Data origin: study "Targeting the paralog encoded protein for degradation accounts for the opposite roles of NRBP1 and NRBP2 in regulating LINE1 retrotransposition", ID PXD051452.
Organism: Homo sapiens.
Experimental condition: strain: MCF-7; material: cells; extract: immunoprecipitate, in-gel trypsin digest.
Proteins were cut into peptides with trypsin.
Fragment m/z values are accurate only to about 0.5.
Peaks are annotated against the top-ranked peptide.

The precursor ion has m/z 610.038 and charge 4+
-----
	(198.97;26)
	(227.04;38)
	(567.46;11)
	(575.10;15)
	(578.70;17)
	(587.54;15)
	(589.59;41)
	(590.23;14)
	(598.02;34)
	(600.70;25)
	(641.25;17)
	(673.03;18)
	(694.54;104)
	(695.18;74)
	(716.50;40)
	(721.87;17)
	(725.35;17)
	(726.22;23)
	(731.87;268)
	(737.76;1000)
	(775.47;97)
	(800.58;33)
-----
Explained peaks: 598.02 y(10)++ | 694.54 y(18)+++ | 737.76 y(19)+++ | 775.47 y(20)+++ | 227.04 b(2) | 731.87 y(19)-H2O+++ or b(13)++
Hits:
1. LLEGEESRLESGM[Dioxidation]QNM[Oxidation]SIHTK, probability 0.30
Precursor neutral mass: 2436.123 Da